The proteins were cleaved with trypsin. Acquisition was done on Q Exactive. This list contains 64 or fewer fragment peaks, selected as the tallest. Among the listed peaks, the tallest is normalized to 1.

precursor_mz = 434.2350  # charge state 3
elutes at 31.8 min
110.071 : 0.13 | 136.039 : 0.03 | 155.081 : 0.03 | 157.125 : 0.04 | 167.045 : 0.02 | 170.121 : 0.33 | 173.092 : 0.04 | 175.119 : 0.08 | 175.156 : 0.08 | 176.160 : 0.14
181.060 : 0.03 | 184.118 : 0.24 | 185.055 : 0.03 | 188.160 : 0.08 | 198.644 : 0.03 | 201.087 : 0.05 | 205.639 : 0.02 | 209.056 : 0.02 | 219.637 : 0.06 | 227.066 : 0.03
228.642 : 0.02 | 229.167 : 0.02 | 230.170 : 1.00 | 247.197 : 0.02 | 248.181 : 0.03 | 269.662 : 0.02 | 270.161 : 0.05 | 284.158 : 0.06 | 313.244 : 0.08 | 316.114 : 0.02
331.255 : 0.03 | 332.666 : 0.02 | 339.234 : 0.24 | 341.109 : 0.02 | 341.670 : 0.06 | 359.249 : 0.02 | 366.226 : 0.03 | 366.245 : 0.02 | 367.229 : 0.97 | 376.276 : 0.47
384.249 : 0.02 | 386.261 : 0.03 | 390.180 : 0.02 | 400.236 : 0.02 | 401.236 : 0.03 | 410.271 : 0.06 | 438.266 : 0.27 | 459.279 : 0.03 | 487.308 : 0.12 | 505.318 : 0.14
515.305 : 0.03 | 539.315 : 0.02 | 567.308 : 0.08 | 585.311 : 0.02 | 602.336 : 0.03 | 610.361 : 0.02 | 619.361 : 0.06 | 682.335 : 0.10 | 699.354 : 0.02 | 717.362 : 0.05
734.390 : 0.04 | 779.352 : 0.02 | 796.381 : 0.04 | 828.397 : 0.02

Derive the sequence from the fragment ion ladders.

Precursor record: m/z 434.2350 | charge 3+ | neutral mass 1299.683 Da.

With water plus a proton (19.018) as the starting point, the y ladder from the C-terminus reads:
y1 376.276: +357.258 = K(+229.16)
y2 505.318: +129.042 = E
y3 619.361: +114.043 = N
y4 734.390: +115.029 = D
From the last y ion up to MH+: 566.30 = an open gap

b ladder from the N-terminus, baseline proton = 1.007:
b1 367.229: +366.222 = H with the terminal +229.16
b2 438.266: +71.037 = A
b3 567.308: +129.042 = E
b4 682.335: +115.027 = D
b5 796.381: +114.046 = N
What is left from the last b ion to MH+ less water: 486.30 = maybe E + K(+229.16); order not shown

The match is the peptide [TMT6plex]-HAEDNEK[TMT6plex]. Its calculated mass is 1299.682 Da.

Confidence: firm, 99%
Fragment matches: y1 (376.28), y2 (505.32), y3 (619.36), y4 (734.39), b1 (367.23), b1²⁺ (184.12), b2 (438.27), b2²⁺ (219.64), b3 (567.31), b3²⁺ (284.16), b4 (682.34), b4²⁺ (341.67), b5 (796.38), y1-NH3 (359.25), y2-H2O (487.31), y3-NH3 (602.34), y4-NH3 (717.36), b4-H2O²⁺ (332.67), b5-NH3 (779.35), b5-NH3²⁺ (390.18), a1 (339.23), a2 (410.27), a3 (539.32), internal AE-CO (173.09), internal AE (201.09), internal AED (316.11), immonium H (110.07), intact tag (230.17)